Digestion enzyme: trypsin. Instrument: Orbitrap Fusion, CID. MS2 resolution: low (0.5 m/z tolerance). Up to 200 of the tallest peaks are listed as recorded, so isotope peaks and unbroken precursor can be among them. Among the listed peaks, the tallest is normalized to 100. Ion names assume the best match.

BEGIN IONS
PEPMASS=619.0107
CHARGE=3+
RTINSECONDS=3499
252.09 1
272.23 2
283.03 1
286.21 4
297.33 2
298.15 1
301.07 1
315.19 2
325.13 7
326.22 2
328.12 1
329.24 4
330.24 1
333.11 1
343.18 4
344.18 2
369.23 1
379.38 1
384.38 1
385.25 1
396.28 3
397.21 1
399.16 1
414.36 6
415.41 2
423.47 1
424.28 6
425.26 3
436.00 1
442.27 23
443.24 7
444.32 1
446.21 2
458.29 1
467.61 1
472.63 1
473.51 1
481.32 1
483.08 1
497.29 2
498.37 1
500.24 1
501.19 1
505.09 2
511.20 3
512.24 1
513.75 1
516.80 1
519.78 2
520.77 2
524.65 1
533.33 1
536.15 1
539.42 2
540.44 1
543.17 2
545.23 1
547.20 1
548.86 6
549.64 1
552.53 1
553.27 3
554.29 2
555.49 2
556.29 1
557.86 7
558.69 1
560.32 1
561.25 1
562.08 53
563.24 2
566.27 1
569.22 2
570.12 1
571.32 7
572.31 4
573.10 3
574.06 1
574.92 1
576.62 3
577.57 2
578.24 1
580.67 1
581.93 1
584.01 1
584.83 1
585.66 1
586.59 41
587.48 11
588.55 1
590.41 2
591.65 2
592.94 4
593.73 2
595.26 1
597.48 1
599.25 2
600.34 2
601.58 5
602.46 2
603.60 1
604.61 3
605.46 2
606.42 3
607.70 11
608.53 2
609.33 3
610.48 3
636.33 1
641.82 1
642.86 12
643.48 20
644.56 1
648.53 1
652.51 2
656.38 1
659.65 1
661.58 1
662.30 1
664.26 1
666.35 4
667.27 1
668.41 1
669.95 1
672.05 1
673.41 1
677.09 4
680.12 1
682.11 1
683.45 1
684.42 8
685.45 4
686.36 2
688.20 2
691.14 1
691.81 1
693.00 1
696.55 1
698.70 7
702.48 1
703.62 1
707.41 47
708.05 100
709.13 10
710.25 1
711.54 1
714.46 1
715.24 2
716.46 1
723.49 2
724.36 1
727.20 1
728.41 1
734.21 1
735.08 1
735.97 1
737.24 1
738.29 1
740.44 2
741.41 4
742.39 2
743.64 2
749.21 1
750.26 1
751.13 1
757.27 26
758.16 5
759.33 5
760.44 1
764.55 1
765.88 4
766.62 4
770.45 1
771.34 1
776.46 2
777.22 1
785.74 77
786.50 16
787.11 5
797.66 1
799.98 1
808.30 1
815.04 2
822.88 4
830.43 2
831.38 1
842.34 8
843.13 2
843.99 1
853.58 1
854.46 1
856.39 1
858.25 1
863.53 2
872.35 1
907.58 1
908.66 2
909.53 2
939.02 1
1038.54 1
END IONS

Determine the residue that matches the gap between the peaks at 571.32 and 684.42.
The gap is 113.10, which matches leucine or isoleucine (L/I), residue mass 113.08.

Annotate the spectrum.
* 557.86 = y10^2
* 586.59 = y11^2 +G
* 642.86 = y12^2 +I
* 707.41 = y13^2 +E
* 757.27 = y14^2 +V
* 785.74 = y15^2 +G
* 842.34 = y16^2 +L
* 562.08 = y16^3
* 343.18 = b4
* 442.27 = b5 +V
* 571.32 = b6 +E
* 684.42 = b7 +I
* 741.41 = b8 +G
* 424.28 = b5-H2O
* 553.27 = b6-H2O
* 666.35 = b7-H2O
* 443.24 = b5 M+1
* 667.27 = b7-H2O M+1
* 685.45 = b7 M+1
* 742.39 = b8 M+1

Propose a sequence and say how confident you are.
GDLGVEIGDAELVGVQKR
Estimated probability: 0.99
Competing matches: none found

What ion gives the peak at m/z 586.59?
The ion y11^2 gives the peak at m/z 586.59; it corresponds to the last 11 residues (GDAELVGVQKR), charge 2+.

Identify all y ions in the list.
y10, y11, y12, y13, y14, y15 and y16.

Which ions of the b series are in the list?
b4, b5, b6, b7 and b8.

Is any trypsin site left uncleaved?
Count: 1. Location: after K17.